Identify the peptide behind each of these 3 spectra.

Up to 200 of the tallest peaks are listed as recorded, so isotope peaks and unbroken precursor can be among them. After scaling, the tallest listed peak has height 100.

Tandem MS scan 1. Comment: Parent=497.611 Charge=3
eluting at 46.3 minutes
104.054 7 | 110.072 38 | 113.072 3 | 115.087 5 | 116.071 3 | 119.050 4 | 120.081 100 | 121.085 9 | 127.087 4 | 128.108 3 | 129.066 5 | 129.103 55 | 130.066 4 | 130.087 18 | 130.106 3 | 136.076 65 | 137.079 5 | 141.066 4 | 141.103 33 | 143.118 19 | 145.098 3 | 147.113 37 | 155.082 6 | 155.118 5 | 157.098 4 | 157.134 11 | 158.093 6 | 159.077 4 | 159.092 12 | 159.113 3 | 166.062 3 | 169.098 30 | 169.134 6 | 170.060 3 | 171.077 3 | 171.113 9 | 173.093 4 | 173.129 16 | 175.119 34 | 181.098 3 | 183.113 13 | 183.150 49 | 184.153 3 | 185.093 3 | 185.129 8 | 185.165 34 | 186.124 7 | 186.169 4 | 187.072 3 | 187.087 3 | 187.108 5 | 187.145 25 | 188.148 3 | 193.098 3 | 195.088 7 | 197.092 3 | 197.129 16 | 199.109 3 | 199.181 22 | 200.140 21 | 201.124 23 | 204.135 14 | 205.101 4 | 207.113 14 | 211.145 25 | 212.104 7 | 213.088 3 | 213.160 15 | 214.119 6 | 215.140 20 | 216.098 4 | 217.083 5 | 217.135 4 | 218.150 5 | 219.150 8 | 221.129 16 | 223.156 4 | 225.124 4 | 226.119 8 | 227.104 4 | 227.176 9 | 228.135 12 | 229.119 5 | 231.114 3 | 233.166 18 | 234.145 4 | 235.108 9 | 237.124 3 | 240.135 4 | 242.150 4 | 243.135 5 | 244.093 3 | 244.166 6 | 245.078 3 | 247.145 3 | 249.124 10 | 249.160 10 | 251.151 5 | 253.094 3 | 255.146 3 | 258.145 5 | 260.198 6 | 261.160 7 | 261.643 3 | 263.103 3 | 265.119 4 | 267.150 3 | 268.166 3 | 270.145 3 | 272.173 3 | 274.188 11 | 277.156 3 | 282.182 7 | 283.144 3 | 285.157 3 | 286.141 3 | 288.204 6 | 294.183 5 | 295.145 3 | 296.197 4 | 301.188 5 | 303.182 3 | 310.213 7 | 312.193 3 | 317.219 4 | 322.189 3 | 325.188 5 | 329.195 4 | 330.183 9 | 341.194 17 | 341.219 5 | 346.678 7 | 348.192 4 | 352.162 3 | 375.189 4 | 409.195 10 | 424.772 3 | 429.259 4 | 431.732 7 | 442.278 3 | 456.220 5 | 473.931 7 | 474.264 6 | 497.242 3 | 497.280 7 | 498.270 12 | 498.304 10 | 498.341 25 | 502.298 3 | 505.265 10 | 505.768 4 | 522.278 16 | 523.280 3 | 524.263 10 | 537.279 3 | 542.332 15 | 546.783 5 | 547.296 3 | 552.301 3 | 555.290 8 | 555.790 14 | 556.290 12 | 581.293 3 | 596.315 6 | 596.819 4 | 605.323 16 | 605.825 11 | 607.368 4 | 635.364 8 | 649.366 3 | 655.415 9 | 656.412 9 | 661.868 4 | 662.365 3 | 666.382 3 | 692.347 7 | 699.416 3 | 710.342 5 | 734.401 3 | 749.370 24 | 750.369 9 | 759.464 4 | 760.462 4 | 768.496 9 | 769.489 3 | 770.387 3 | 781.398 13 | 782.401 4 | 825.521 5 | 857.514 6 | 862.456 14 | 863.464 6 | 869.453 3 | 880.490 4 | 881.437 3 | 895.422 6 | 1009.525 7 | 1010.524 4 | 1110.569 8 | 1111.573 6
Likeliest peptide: APIVTFLGHVDHGK
How sure: 99%
Chemical formula: C69H107N19O18
Neutral mass: 1489.811 Da
What each peak is:
imm. H	110.072
imm. F	120.081
imm. F isotope	121.085
y1-H2O	129.103
y1-NH3	130.087
y1-H2O isotope	130.106
a2	141.103
y1	147.113
b2	169.098
y2-H2O	186.124
y2-NH3	187.108
y2	204.135
b3	282.182
internal PIV	310.213
internal VTF-H2O	330.183
y3	341.194
y6^2	346.678
internal VTF	348.192
internal HVD	352.162
y7^2	375.189
y8^2	431.732
y4	456.220
y13^3	473.931
y13^3 isotope	474.264
y9^2	505.265
y9^2 isotope	505.768
y5-H2O	537.279
y10-H2O^2	546.783
y5	555.290
y10^2	555.790
y10^2 isotope	556.290
y11-H2O^2	596.315
y11-H2O^2 isotope	596.819
y11^2	605.323
y11^2 isotope	605.825
y12^2	661.868
y12^2 isotope	662.365
y6	692.347
y7	749.370
y7 isotope	750.369
y8	862.456
y8 isotope	863.464
y9	1009.525
y9 isotope	1010.524
y10	1110.569
y10 isotope	1111.573

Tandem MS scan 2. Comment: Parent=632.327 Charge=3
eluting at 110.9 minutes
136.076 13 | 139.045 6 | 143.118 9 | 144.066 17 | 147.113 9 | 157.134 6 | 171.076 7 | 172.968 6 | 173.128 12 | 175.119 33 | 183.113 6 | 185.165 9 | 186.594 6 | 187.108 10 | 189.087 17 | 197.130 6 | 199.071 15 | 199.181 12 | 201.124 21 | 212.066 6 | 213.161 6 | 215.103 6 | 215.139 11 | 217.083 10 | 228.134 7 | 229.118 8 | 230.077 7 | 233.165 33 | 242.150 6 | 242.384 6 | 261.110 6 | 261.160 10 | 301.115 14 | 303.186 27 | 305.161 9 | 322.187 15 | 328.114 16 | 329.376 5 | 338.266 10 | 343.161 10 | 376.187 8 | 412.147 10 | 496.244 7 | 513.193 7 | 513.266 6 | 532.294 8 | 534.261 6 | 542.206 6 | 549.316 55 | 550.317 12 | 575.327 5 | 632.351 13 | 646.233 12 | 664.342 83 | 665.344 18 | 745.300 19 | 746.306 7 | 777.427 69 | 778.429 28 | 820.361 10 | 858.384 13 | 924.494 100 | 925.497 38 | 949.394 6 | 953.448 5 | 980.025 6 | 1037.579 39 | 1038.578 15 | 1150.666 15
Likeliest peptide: DTEGQDVLLFIDNIFR
How sure: 99%
Chemical formula: C85H131N21O28
Neutral mass: 1893.959 Da
What each peak is:
y1	175.119
internal VL-CO	185.165
internal DV-CO	187.108
a2	189.087
b2-H2O	199.071
internal ID-CO	201.124
internal VL	213.161
internal DV	215.103
b2	217.083
internal NI	228.134
internal ID	229.118
internal DN	230.077
internal LF-CO	233.165
internal LF	261.160
internal GQD	301.115
y2-NH3	305.161
y2	322.187
b3-H2O	328.114
internal QDV	343.161
internal FID	376.187
b5-H2O	513.193
y4-NH3	532.294
y4	549.316
y4 isotope	550.317
b6	646.233
y5	664.342
y5 isotope	665.344
b7	745.300
b7 isotope	746.306
y6	777.427
y6 isotope	778.429
b8	858.384
y7	924.494
y7 isotope	925.497
y8	1037.579
y8 isotope	1038.578
y9	1150.666

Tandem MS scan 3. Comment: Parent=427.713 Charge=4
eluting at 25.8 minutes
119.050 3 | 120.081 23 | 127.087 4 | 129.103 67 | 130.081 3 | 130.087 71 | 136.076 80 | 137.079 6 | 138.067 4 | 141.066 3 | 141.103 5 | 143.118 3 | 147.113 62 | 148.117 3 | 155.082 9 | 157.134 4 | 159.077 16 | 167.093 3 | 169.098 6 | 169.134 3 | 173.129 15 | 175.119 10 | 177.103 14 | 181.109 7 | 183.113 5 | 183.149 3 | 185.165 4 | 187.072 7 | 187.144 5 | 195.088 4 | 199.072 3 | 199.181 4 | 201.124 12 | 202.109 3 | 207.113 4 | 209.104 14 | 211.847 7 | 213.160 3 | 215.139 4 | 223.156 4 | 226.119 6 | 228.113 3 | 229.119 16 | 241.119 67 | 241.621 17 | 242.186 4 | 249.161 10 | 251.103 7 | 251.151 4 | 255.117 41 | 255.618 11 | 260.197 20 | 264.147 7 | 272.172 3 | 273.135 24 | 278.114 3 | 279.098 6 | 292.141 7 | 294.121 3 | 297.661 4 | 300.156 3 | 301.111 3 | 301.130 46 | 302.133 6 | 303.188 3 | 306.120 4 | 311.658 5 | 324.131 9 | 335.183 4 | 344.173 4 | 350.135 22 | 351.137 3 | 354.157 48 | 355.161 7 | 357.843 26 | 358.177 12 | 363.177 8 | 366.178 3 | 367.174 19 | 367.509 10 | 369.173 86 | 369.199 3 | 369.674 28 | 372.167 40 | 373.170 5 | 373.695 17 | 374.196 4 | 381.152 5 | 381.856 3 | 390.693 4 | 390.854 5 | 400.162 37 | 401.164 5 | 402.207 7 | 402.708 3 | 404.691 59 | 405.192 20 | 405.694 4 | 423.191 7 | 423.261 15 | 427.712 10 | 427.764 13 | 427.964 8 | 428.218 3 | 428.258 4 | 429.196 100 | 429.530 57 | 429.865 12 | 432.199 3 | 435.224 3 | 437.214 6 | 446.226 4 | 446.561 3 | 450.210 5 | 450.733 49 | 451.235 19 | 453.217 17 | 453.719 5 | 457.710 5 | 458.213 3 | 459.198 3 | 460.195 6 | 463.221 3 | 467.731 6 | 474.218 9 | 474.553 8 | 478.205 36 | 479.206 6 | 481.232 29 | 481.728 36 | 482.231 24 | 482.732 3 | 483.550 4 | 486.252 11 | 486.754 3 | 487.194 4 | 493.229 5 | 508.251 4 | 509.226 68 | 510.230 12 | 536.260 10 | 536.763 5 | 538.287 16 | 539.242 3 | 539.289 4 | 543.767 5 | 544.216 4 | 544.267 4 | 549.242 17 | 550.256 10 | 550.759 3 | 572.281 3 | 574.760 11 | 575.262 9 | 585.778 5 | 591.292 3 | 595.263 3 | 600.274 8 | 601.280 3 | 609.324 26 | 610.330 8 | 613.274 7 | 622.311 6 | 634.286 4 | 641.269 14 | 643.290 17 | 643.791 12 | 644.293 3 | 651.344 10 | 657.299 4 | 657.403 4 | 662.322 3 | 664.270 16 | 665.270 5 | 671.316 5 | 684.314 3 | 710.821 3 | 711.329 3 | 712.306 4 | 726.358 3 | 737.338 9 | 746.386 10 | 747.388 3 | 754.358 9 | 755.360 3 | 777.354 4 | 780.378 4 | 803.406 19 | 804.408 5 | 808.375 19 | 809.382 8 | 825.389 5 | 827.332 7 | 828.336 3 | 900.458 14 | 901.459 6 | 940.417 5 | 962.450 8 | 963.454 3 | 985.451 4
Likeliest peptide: HYAHIDAPGHADYIK
How sure: 99%
Chemical formula: C78H110N22O22
Neutral mass: 1706.823 Da
What each peak is:
internal PG-CO	127.087
y1-H2O	129.103
y1-NH3	130.087
imm. Y	136.076
imm. Y isotope	137.079
internal AP-CO	141.103
y1	147.113
y1 isotope	148.117
internal PG	155.082
internal DA-CO	159.077
internal GH-CO	167.093
internal AP	169.098
internal AH-CO	181.109
internal DA	187.072
internal GH	195.088
internal ID-CO	201.124
internal AH	209.104
internal HI-CO	223.156
internal APG	226.119
internal ID	229.119
y2-H2O	242.186
internal DY-CO	251.103
internal HI	251.151
b4^2	255.117
b4^2 isotope	255.618
y2	260.197
a2	273.135
internal DY	279.098
internal PGH	292.141
internal IDA	300.156
b2	301.130
b2 isotope	302.133
b5^2	311.658
internal HAD	324.131
a3	344.173
internal ADY	350.135
internal ADY isotope	351.137
b3-H2O	354.157
b3-H2O isotope	355.161
internal APGH	363.177
internal HID	366.178
b10^3	367.174
b10^3 isotope	367.509
b6^2	369.173
b6^2 isotope	369.674
b3	372.167
b3 isotope	373.170
y6^2	373.695
y6^2 isotope	374.196
internal GHAD	381.152
b11^3	390.854
y7^2	402.207
y7^2 isotope	402.708
b7^2	404.691
b7^2 isotope	405.192
b7^2 2nd isotope	405.694
y3	423.261
p^4	427.712
p^4 isotope	427.964
p^4 2nd isotope	428.218
internal AHID	437.214
y12^3	446.226
y12^3 isotope	446.561
y8^2	450.733
y8^2 isotope	451.235
b8^2	453.217
b8^2 isotope	453.719
internal ADYI	463.221
internal PGHAD	478.205
internal PGHAD isotope	479.206
a4	481.232
b9^2	481.728
b9^2 isotope	482.231
b9^2 2nd isotope	482.732
b13^3	483.550
y9^2	486.252
y9^2 isotope	486.754
internal HADY	487.194
b4	509.226
b4 isotope	510.230
y4	538.287
y4 isotope	539.289
y10^2	543.767
y10^2 isotope	544.267
b10^2	550.256
b10^2 isotope	550.759
b11^2	585.778
y5	609.324
y5 isotope	610.330
b5	622.311
b12-H2O^2	634.286
internal PGHADY	641.269
b12^2	643.290
b12^2 isotope	643.791
b12^2 2nd isotope	644.293
b6	737.338
y6	746.386
y6 isotope	747.388
a7	780.378
y7	803.406
y7 isotope	804.408
b7	808.375
b7 isotope	809.382
y8	900.458
y8 isotope	901.459
b9	962.450
b9 isotope	963.454

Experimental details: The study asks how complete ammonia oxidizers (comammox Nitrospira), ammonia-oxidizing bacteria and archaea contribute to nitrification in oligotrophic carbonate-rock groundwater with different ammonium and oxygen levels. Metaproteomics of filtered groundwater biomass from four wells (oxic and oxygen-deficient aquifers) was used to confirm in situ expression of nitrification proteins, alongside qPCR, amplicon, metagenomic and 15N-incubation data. Experimental condition: material: groundwater filter biomass (0.2 µm); setting: karstic carbonate rock aquifer groundwater; extract: phenol-chloroform protein extract, in-gel tryptic digest. Digestion: trypsin. The measurements used Q Exactive HF as the mass spectrometer and HCD for fragmentation.